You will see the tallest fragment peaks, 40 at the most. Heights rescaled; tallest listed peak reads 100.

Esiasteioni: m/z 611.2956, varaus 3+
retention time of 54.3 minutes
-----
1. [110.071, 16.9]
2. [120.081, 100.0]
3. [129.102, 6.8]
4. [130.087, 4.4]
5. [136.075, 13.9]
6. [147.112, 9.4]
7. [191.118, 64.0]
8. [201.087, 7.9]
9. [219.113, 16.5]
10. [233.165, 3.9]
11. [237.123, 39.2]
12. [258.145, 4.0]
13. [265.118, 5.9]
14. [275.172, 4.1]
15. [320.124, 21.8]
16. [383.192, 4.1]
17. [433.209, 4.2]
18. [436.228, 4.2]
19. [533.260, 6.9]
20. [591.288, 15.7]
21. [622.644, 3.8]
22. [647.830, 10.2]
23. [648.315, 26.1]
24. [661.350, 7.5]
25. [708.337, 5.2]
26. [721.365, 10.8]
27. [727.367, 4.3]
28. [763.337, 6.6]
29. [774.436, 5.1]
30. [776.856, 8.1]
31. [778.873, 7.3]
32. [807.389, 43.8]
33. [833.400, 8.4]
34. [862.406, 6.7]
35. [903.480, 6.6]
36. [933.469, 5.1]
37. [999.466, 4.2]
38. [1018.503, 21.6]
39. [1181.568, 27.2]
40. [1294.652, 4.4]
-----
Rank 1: AFGDFLYDEIKEEQK (0.99)
PTMs: none; Monoisotopic mass: 1830.8676 Da; Intensity explained: 72%; Cleavages seen: 12 of 14; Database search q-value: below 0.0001; Measured neutral mass: 1830.865 Da; Stretches of unproven order: A1-F2
What each peak is: 120.081: immonium F | 129.102: y1-18 | 130.087: y1-17 | 136.075: immonium Y | 147.112: y1 | 191.118: a2 | 219.113: b2 | 258.145: y2-17 | 275.172: y2 | 320.124: internal FGD | 433.209: internal GDFL | 533.260: y4 | 591.288: y9^2+ | 647.830: y10^2+ | 661.350: y5 | 721.365: y11^2+ | 774.436: y6 | 778.873: y12^2+ | 807.389: y13^2+ | 903.480: y7 | 1018.503: y8 | 1181.568: y9 | 1294.652: y10

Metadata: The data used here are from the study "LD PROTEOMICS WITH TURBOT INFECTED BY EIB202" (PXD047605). Sample species: Scophthalmus maximus. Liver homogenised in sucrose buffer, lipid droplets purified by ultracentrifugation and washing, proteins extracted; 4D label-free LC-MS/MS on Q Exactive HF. The sample: material: liver lipid droplets; time: 48 hours post-injection; treatment: PBS injection (control). Enzyme: trypsin. Setup: Q Exactive HF, HCD.